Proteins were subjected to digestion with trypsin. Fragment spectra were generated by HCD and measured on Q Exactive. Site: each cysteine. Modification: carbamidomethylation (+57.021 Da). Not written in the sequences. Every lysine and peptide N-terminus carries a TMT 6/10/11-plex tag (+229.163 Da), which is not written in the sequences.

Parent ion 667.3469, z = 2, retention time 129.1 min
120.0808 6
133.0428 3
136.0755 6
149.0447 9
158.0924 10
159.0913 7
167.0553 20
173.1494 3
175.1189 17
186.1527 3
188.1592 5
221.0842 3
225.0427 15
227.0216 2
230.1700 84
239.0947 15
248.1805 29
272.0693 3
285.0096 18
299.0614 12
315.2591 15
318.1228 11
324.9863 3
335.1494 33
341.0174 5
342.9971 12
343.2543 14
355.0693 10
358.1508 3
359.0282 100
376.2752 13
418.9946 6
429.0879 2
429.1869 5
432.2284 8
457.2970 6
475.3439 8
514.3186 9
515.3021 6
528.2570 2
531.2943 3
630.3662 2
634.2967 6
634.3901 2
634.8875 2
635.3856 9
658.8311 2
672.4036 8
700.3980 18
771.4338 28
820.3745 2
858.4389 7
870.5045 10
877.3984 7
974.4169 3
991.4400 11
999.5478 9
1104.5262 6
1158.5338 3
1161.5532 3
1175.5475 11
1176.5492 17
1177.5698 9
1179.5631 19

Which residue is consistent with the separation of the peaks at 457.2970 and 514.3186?
Subtraction gives 57.0216, which matches the residue mass of glycine (G) (57.0215).

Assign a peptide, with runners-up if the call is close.
INGWAVECR, confident

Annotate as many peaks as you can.
175.12 is y1, 335.15 is y2, 634.30 is y5, 820.37 is y6, 877.40 is y7, 991.44 is y8, 343.25 is b1, 457.30 is b2, 514.32 is b3, 700.40 is b4, 771.43 is b5, 870.50 is b6, 999.55 is b7, 158.09 is y1-NH3, 318.12 is y2-NH3, 974.42 is y8-NH3, 315.26 is a1, 672.40 is a4, 658.83 is precursor-NH3++, 358.15 is internal NGW, 429.19 is internal NGWA, 133.04 is imm(C(cam)), 159.09 is imm(W), 230.17 is cleaved tag